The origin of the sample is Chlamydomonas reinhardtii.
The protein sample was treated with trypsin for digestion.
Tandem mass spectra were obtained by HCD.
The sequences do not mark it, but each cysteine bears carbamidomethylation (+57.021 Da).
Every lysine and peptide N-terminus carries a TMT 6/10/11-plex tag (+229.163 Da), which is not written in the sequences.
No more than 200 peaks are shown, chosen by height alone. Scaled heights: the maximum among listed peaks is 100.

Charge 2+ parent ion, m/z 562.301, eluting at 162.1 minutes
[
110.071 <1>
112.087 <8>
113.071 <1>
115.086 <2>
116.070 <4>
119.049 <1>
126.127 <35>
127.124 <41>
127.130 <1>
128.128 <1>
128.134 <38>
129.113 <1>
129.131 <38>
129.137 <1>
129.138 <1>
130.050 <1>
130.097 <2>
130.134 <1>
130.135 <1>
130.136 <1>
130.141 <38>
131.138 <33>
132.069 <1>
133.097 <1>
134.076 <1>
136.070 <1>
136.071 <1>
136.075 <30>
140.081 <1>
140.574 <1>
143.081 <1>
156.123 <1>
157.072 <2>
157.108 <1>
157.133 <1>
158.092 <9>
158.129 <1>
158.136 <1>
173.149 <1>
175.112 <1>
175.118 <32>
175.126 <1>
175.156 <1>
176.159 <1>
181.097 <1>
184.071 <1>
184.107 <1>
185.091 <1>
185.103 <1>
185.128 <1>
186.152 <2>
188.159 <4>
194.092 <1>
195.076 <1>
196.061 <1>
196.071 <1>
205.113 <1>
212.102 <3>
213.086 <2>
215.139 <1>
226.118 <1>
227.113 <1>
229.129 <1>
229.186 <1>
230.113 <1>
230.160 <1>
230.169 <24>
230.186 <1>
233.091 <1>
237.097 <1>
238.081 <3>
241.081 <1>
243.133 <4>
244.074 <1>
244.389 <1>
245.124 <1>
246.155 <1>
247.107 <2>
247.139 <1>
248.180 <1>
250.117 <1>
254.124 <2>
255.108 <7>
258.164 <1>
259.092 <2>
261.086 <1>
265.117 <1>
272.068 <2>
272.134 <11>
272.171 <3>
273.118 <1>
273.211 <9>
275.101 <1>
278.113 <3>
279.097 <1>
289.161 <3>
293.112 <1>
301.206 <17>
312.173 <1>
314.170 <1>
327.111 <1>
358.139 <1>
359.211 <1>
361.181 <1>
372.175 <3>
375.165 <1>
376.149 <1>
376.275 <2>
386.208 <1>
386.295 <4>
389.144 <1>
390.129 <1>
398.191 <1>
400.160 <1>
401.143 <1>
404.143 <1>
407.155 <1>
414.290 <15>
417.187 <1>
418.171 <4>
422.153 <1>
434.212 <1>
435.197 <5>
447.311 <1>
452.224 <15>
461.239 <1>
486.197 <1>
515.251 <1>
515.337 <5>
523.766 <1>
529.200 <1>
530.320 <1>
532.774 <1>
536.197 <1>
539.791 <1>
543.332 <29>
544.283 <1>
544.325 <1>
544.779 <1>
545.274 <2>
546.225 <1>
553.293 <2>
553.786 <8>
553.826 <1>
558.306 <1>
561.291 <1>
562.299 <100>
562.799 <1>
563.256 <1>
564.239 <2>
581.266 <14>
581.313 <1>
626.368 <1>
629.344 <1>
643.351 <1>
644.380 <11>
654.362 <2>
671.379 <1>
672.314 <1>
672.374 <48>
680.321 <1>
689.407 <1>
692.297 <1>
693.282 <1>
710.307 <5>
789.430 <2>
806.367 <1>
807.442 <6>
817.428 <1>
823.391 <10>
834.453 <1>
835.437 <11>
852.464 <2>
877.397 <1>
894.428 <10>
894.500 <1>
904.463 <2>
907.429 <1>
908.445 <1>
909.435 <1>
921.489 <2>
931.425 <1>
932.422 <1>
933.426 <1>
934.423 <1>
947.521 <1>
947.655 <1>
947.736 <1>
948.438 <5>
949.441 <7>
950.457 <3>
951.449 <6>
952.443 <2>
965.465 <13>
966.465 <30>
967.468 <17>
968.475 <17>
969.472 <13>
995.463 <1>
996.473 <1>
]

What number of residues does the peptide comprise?
Number of residues: 7.

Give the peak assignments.
175.118 y1, 289.161 y2, 452.224 y3, 581.266 y4, 710.307 y5, 823.391 y6, 301.206 b1, 414.290 b2, 543.332 b3, 672.374 b4, 835.437 b5, 157.108 y1-H2O, 158.092 y1-NH3, 272.134 y2-NH3, 434.212 y3-H2O, 435.197 y3-NH3, 563.256 y4-H2O, 564.239 y4-NH3, 692.297 y5-H2O, 693.282 y5-NH3, 806.367 y6-NH3, 654.362 b4-H2O, 817.428 b5-H2O, 273.211 a1, 386.295 a2, 515.337 a3, 644.380 a4, 807.442 a5, 553.293 prec-H2O 2+, 553.786 prec-NH3 2+, 562.299 prec 2+, 215.139 int. LE-CO, 241.081 int. EE-H2O, 243.133 int. LE, 250.117 int. YN-CO, 259.092 int. EE, 265.117 int. EY-CO, 275.101 int. EY-H2O, 278.113 int. YN, 293.112 int. EY, 372.175 int. LEE, 389.144 int. EYN-H2O, 404.143 int. EEY-H2O, 407.155 int. EYN, 422.153 int. EEY, 536.197 int. EEYN, 112.087 immonium R-NH3, 129.113 immonium R, 136.075 immonium Y, 230.169 tag ion, 126.127 tag reporter, 127.124 tag reporter, 127.130 tag reporter, 128.128 tag reporter, 128.134 tag reporter, 129.131 tag reporter, 129.137 tag reporter, 129.138 tag reporter, 130.134 tag reporter, 130.135 tag reporter, 130.136 tag reporter, 130.141 tag reporter, 131.138 tag reporter, 562.799 prec 2+ 13C

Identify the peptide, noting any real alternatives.
ALEEYNR (99%)

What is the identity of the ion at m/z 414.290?
What appears at m/z 414.290 is b2, namely the first 2 residues (AL), charge 1+.

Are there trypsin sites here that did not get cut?
No, none.

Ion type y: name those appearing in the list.
y1, y2, y3, y4, y5 and y6.